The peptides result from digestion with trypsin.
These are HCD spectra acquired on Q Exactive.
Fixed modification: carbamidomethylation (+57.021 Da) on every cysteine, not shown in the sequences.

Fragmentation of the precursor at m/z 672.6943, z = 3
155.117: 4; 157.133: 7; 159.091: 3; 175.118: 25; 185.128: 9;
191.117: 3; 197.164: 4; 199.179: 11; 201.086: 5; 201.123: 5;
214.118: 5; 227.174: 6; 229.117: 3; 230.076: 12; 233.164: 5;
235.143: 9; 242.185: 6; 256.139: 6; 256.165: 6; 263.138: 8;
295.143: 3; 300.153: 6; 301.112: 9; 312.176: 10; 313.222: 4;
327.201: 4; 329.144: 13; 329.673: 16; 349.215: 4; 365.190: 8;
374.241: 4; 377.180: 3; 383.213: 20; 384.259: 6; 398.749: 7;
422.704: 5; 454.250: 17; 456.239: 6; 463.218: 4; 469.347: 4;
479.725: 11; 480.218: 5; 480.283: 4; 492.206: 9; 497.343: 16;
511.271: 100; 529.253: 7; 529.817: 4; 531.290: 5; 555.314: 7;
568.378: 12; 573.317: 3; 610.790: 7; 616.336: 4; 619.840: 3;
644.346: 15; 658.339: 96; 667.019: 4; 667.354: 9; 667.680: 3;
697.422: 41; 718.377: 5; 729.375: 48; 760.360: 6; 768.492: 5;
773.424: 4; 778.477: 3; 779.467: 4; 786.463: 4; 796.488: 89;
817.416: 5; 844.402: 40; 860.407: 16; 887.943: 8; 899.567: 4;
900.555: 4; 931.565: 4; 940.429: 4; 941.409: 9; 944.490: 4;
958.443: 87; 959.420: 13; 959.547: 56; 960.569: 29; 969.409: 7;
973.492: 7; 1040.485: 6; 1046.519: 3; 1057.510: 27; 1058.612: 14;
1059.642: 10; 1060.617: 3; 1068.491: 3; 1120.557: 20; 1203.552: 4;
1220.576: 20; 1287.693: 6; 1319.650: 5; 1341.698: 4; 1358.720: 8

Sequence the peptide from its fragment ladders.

Precursor record: m/z 672.6943 | charge 3+ | neutral mass 2015.061 Da.

Take water plus a proton (19.018) as the start and read the y series from the C-terminus:
y1 175.118: +156.100 = R
y2 312.176: +137.058 = H
y3 383.213: +71.037 = A
y4 454.250: +71.037 = A
y5 511.271: +57.021 = G
y6 658.339: +147.068 = F
y7 729.375: +71.036 = A
y8 844.402: +115.027 = D
y9 958.443: +114.041 = N
y10 1057.510: +99.067 = V
y11 1220.576: +163.066 = Y
y12 1319.650: +99.074 = V
Last y ion to whole peptide (MH+): 696.42 = residues left unassigned

b series, N-terminal end first, starting from the mass of a proton (1.007):
b2 242.185: +241.178 = a gap that could be K + L/I
b3 313.222: +71.037 = A
b4 384.259: +71.037 = A
b5 497.343: +113.084 = L/I
b6 568.378: +71.035 = A
b7 697.422: +129.044 = E
b8 796.488: +99.066 = V
b9 959.547: +163.059 = Y
b10 1058.612: +99.065 = V
b12 1287.693: +229.081 = a gap that could be D + N
b13 1358.720: +71.027 = A

These steps get as far as [241.178]AALAEVYVNDAFGAAHR, leaving the gaps open. L is written for L/I.

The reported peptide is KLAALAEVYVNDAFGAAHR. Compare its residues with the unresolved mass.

The gap of 241.178 is KL, calculated 241.179.
The whole peptide comes to 2015.059 Da, against 2015.061 measured.

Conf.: 0.99
Interpreted peaks: y5+ = 511.271 | y6+ = 658.339 | b8+ = 796.488 | y9+ = 958.443 | b9+ = 959.547 | y7+ = 729.375 | b7+ = 697.422 | y8+ = 844.402 | y10+ = 1057.510 | y1+ = 175.118 | y3+ = 383.213 | y11+ = 1220.576 | y4+ = 454.250 | y6++ = 329.673 | b5+ = 497.343 | b12++ = 644.346 | b10+ = 1058.612 | VND internal = 329.144 | b6+ = 568.378 | ND internal = 230.076 | y9++ = 479.725 | y2+ = 312.176 | YVND internal = 492.206 | y9-NH3+ = 941.409 | precursor-NH3+++ isotope = 667.354 | VY-CO internal = 235.143 | NDA internal = 301.112 | LA internal = 185.128 | VY internal = 263.138 | b13+ = 1358.720 | y17++ = 887.943 | y7++ = 365.190 | y11++ = 610.790 | b8++ = 398.749 | LA-CO internal = 157.133 | b2+ = 242.185 | LAA internal = 256.165 | y14++ = 760.360 | y10-NH3+ = 1040.485 | b12+ = 1287.693 | AEV internal = 300.153 | y5++ = 256.139 | b4+ = 384.259 | a8+ = 768.492 | EV-CO internal = 201.123 | y12+ = 1319.650 | AE internal = 201.086 | y8++ = 422.704 | VN internal = 214.118 | y18++ = 944.490 | b9++ = 480.283 | precursor-NH3+++ = 667.019 | b3+ = 313.222 | AEVY internal = 463.218 | b13-NH3+ = 1341.698 | y11-NH3+ = 1203.552 | b7++ = 349.215 | AALA internal = 327.201 | b8-NH3+ = 779.467 | a5+ = 469.347 | b10++ = 529.817 | y9-H2O+ = 940.429 | YVN internal = 377.180 | EV internal = 229.117 | b8-H2O+ = 778.477